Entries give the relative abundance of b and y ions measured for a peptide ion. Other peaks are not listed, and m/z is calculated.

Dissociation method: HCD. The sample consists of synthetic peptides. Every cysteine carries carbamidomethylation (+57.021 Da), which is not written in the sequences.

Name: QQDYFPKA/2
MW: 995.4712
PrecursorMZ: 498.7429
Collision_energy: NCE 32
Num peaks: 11
218.1499 31 y2
257.1244 4 b2
315.2027 100 y3
372.1514 3 b3
454.2191 8 b7^2+
462.2711 28 y4
535.2147 2 b4
625.3344 8 y5
682.2831 3 b5
740.3614 18 y6
868.4199 5 y7

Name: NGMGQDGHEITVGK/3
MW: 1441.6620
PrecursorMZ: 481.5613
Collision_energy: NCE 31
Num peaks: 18
147.1128 15 y1
172.0717 25 b2
204.1343 40 y2
303.1122 11 b3
303.2027 11 y3
392.2216 7 y7^2+
404.2504 19 y4
420.7323 17 y8^2+
478.2458 19 y9^2+
517.3344 10 y5
542.2751 3 y10^2+
570.7858 100 y11^2+
636.3061 16 y12^2+
646.3770 14 y6
664.8168 19 y13^2+
783.4359 5 y7
840.4574 8 y8
955.4843 16 y9

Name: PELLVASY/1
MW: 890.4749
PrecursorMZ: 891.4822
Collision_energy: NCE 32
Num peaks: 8
182.0812 2 y1
227.1026 48 b2
269.1132 3 y2
340.1867 100 b3
453.2708 55 b4
552.3392 17 b5
623.3763 8 b6
710.4083 2 b7

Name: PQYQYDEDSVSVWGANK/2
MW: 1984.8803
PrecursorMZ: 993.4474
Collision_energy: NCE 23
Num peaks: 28
147.1128 3 y1
226.1186 100 b2
261.1557 18 y2
332.1928 10 y3
389.2143 56 y4
517.2405 49 b4
575.2936 100 y5
674.3621 14 y6
680.3038 34 b5
761.3940 75 y7
795.3308 40 b6
860.4625 11 y8
880.8917 25 y15^2+
924.3734 15 b7
944.9210 13 y16^2+
947.4945 44 y9
1039.4004 31 b8
1062.5215 26 y10
1126.4324 10 b9
1191.5641 38 y11
1225.5007 30 b10
1306.5909 60 y12
1312.5328 10 b11
1411.6012 23 b12
1469.6543 72 y13
1597.7129 50 y14
1725.7391 9 b15
1760.7762 77 y15

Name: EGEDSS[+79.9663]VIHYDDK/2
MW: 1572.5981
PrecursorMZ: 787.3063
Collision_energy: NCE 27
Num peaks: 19
147.1128 23 y1
187.0713 5 b2
262.1397 87 y2
316.1139 9 b3
377.1667 34 y3
431.1409 12 b4
540.2300 64 y4
572.2396 11 y9^2+
629.7530 18 y10^2+
677.2889 100 y5
694.2743 8 y11^2+
722.7850 14 y12^2+
790.3730 54 y6
889.4414 21 y7
1034.3827 9 b9
1056.4398 10 y8
1143.4718 14 y9
1258.4988 11 y10
1312.4729 13 b11

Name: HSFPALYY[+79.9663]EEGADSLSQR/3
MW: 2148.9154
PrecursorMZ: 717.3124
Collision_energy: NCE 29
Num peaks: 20
175.1190 18 y1
225.0982 4 b2
303.1775 11 y2
372.1666 16 b3
390.2096 42 y3
503.2936 13 y4
530.2204 18 b8^2+
540.2565 24 b5
590.3256 46 y5
653.3406 74 b6
705.3526 63 y6
749.2983 5 y12^2+
776.3897 22 y7
816.4039 71 b7
833.4112 100 y8
962.4537 29 y9
1059.4336 27 b8
1091.4963 23 y10
1188.4762 23 b9
1334.5260 6 y11

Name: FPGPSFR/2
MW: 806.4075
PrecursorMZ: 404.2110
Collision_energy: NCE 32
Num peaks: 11
175.1190 12 y1
245.1284 4 b2
253.6397 15 y4^2+
282.1505 1 y5^2+
302.1499 1 b3
322.1874 2 y2
330.6768 37 y6^2+
409.2194 9 y3
506.2722 38 y4
563.2936 100 y5
660.3464 28 y6